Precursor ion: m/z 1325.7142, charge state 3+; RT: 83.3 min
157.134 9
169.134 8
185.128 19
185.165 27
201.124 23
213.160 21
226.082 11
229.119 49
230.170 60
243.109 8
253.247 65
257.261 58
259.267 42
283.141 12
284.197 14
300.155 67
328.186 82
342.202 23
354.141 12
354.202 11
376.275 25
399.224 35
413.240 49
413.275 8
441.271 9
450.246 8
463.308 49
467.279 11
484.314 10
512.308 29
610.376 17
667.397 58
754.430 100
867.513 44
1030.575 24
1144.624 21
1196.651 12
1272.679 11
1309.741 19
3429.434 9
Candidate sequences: {"VLDLAIPVNRPGQLQSFLLSGNQNQQNYLSGFSK[TMT6plex]": 0.90}
Precursor error: -0.2 ppm
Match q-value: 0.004
Precursor neutral mass: 3974.121 Da
Interpreted peaks:
157.134 → internal LA-28
185.128 → internal LA
185.165 → a2
201.124 → internal LS
213.160 → b2
229.119 → internal LD
230.170 → tag ion
243.109 → internal NQ
283.141 → internal PGQ
300.155 → internal DLA
328.186 → b3
342.202 → internal LDL
376.275 → y1
413.240 → internal LDLA
413.275 → a4
441.271 → b4
463.308 → y2
484.314 → a5
512.308 → b5
610.376 → y3
667.397 → y4
754.430 → y5
867.513 → y6
1030.575 → y7
1144.624 → y8
1272.679 → y9

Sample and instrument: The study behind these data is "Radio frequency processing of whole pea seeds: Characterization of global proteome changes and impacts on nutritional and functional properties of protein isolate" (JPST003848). Sample from Lathyrus oleraceus subsp. oleraceus. Experimental condition: material: seed protein isolate. Digestion of the proteins employed trypsin. Data were collected on Q Exactive.